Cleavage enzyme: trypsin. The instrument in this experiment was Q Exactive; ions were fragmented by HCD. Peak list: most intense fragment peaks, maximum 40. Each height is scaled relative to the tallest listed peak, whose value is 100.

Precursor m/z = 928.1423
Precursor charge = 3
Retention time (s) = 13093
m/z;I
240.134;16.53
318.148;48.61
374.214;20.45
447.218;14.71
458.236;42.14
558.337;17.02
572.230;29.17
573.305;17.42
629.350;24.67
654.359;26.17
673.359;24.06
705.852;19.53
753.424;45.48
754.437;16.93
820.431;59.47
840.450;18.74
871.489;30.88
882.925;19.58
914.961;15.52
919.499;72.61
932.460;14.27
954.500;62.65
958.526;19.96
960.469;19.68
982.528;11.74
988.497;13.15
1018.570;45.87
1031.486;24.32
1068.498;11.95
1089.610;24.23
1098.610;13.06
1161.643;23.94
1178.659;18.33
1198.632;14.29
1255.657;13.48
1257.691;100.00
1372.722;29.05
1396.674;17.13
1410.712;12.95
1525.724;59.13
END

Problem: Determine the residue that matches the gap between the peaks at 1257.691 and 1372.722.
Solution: Measured gap 115.031 versus residue mass 115.027: a match to aspartate (D).

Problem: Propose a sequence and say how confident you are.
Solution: RSDVPVVSNPSSNADPAAVVFDAIGAAR, 99%

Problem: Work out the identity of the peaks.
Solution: 240.13 is int(PAA), 374.21 is y4, 458.24 is b4, 558.34 is y6, 572.23 is int(PSSNAD), 629.35 is y13^2, 654.36 is b6, 673.36 is y7, 705.85 is b14^2, 753.42 is b7, 820.43 is y8, 840.45 is b8, 882.93 is b18^2, 914.96 is y19^2, 919.50 is y9, 932.46 is b19^2, 954.50 is b9, 1018.57 is y10, 1089.61 is y11, 1257.69 is y13, 1372.72 is y14, 1410.71 is b14, 1525.72 is b15

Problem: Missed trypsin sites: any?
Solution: The count is 1, after R1.

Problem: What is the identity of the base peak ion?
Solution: The ion at m/z 1257.691 is y13, corresponding to the last 13 residues (PAAVVFDAIGAAR), charge 1+.

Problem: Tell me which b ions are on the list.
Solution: b4, b6, b7, b8, b9, b14, b15, b18 and b19.

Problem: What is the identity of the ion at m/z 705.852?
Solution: That's b14^2 at m/z 705.852, in other words the first 14 residues (RSDVPVVSNPSSNA), charge 2+.